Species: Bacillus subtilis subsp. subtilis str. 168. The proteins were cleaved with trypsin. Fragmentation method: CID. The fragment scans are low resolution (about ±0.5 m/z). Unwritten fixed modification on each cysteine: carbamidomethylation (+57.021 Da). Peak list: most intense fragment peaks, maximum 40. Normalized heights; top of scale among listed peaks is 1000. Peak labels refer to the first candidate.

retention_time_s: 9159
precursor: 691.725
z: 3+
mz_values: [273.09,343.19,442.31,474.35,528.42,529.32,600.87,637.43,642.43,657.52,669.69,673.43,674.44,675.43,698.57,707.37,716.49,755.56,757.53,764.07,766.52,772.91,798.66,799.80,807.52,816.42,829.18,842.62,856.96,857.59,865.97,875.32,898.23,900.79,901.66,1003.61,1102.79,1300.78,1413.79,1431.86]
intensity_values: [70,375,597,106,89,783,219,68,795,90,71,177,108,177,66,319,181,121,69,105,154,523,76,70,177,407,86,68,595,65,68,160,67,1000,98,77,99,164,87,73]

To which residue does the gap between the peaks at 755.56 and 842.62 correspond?
Observed difference: 87.06. Matching residue: serine (S). Residue mass: 87.03.

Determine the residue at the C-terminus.
That is arginine (R).

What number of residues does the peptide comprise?
Residues: 20.

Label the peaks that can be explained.
343.19: y3 | 442.31: y4 | 528.42: b5-H2O | 529.32: y5 | 642.43: y6 | 657.52: b6-H2O | 675.43: b6 | 707.37: b14-H2O++ | 716.49: b14++ | 755.56: y7 | 764.07: b15-H2O++ | 772.91: b15++ | 807.52: b16-H2O++ | 816.42: b16++ | 842.62: y8 | 856.96: y17++ or b17-H2O++ | 865.97: b17++ | 898.23: y18-H2O++ | 1003.61: b10 | 1102.79: b11 | 1300.78: b13-H2O | 1413.79: b14-H2O | 1431.86: b14

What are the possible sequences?
LFTIAESLGAVESLISVPAR
P(correct): 99%